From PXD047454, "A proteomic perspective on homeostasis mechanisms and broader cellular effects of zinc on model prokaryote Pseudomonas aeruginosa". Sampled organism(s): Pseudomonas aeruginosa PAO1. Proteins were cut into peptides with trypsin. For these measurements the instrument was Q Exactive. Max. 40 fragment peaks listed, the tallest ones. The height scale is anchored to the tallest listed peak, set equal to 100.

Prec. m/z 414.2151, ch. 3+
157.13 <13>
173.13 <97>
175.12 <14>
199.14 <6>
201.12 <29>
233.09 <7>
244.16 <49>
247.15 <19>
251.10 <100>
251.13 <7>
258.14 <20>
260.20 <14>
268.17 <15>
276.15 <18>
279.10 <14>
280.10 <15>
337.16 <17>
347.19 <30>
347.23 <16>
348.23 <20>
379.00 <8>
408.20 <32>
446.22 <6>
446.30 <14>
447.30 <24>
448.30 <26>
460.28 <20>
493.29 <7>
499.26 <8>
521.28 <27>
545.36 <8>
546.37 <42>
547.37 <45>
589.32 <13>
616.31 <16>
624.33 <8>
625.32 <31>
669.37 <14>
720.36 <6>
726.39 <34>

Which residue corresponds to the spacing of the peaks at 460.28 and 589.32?
The residue matching the gap of 129.04 is glutamate (E), residue mass 129.04.

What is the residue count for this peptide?
Residues: 11.

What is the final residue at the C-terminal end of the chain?
Lysine, symbol K.

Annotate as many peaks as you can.
276.15  y2 +EK
347.19  y3 +A
460.28  y4 +L
589.32  y5 +E
720.36  y6 +M
337.16  b3 +AQH
408.20  b4 +A
521.28  b5 +L
258.14  y2-H2O
493.29  a5

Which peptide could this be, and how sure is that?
{"AQHALMELAEK": 0.99}

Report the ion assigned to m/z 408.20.
You are looking at b4 at m/z 408.20, which corresponds to the first 4 residues (AQHA), charge 1+.